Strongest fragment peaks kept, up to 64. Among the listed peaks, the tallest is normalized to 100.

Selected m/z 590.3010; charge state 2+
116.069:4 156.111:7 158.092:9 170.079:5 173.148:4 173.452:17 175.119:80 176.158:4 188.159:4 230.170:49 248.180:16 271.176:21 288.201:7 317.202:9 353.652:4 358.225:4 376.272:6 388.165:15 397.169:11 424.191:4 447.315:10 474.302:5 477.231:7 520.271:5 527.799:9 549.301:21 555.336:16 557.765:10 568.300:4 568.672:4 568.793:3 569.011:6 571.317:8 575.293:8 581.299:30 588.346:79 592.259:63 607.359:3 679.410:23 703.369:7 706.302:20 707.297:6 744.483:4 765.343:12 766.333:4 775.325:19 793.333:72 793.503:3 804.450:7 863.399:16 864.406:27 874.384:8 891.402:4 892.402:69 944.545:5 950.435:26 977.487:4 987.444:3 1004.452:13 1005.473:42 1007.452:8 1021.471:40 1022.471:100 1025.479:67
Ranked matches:
1) (tmt)-SC(cam)DNSVLR, probability 99%
PTMs: a TMT 6/10/11-plex tag on the N-terminus and carbamidomethylation on C2 | Elemental formula: C44[13C]4H83N14[15N]O17S | Calculated monoisotopic mass: 1178.5917 Da | Bonds covered: 7 of 7 | Protein: COP9 signalosome complex subunit 6a (CSN6A, Q8W206) | Position in protein: 242-249
Peak identities: 175.12 y1; 588.35 y5; 793.33 b5; 892.40 b6; 592.26 b3; 230.17 cleaved tag; 581.30 p-H2O²⁺; 864.41 a6; 271.18 y2-NH3; 706.30 b4; 775.33 b5-H2O; 863.40 y7; 765.34 a5; 158.09 y1-NH3; 317.20 b1; 571.32 y5-NH3; 874.38 b6-H2O; 288.20 y2; 703.37 y6; 477.23 b2; 474.30 y4

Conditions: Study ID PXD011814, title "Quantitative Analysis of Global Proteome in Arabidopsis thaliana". The sample was taken from Arabidopsis thaliana. Sample details: material: seedling. The proteins were cleaved with trypsin. The mass spectrometer used was Q Exactive, with HCD as the fragmentation method.